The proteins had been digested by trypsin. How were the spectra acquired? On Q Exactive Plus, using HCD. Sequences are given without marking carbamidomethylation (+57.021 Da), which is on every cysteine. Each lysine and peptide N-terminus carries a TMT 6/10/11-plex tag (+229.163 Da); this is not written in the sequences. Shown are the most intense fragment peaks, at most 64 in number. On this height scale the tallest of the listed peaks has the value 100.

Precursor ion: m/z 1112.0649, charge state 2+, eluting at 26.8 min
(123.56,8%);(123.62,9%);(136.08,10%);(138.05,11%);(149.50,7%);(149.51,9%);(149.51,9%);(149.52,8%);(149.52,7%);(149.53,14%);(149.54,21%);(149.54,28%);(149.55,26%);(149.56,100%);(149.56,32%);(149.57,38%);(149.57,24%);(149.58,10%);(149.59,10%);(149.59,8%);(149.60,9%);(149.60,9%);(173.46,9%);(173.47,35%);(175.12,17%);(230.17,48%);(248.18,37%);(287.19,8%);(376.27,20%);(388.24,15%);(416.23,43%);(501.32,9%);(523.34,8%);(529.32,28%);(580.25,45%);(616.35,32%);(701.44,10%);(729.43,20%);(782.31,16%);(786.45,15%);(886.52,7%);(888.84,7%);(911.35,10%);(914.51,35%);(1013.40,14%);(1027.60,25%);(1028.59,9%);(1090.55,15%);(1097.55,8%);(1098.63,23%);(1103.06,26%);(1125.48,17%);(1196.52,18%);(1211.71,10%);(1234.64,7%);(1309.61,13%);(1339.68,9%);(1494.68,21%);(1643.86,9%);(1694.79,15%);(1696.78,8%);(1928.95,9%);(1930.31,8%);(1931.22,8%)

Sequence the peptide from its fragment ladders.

For the precursor at m/z 1112.0649 in charge state 2+, the neutral mass is 2222.115 Da.

Start at 19.018 (water plus a proton) and follow the y series from the C-terminus:
y1 175.12: +156.10 = R
y(n) 580.25: +405.13 = unidentified residues
y(n) 782.31: +202.06 = a mass that would fit A + M, or D + S
y(n) 911.35: +129.04 = E
y(n) 1125.48: +214.13 = a mass that would fit L/I + T
y(n) 1196.52: +71.04 = A
y(n) 1309.61: +113.09 = L/I
y(n) 1494.68: +185.07 = a mass that would fit A + N, or G + Q
y(n) 1694.79: +200.11 = a mass that would fit L/I + S, or T + V
How far from the last y ion to MH+? 528.33 = a mass that would fit L/I + W, after taking off the terminal +229.16

Beginning at a proton (1.007), read the b ions from the N-terminus:
b1 287.19: +286.18 = G with the terminal +229.16
b2 416.23: +129.04 = E
b3 529.32: +113.09 = L/I
b4 616.35: +87.03 = S
b5 729.43: +113.08 = L/I
b6 786.45: +57.02 = G
b7 914.51: +128.06 = Q
b8 1027.60: +113.09 = L/I
b9 1098.63: +71.03 = A
b10 1211.71: +113.08 = L/I
b(n) 1643.86: +432.15 = unidentified residues

From b 1211.71, y 911.35 and the neutral mass: 101.07 = T

Partial sequence: GELSLGQLALTE<gap 202.06><gap 405.13>R. Mass does not tell L from I, so L stands for either.

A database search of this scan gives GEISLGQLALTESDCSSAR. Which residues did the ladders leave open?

The gap of 202.06 is SD, calculated 202.059.
The gap of 405.13 is C[Carbamidomethyl]SSA, calculated 405.132.
The peptide's calculated mass is 2222.105 Da.

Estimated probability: 90%
Peak annotations: 175.12 [y1 +R] | 580.25 [y5] | 782.31 [y7 +SD] | 911.35 [y8 +E] | 1125.48 [y10 +LT] | 1196.52 [y11 +A] | 1309.61 [y12 +L] | 1494.68 [y14 +GQ] | 1694.79 [y16 +SL] | 287.19 [b1 +G] | 416.23 [b2 +E] | 529.32 [b3 +I] | 616.35 [b4 +S] | 729.43 [b5 +L] | 786.45 [b6 +G] | 914.51 [b7 +Q] | 1027.60 [b8 +L] | 1098.63 [b9 +A] | 1211.71 [b10 +L] | 1643.86 [b14] | 388.24 [a2] | 501.32 [a3] | 701.44 [a5] | 886.52 [a7] | 1103.06 [prec-18(2+)] | 230.17 [cleaved tag]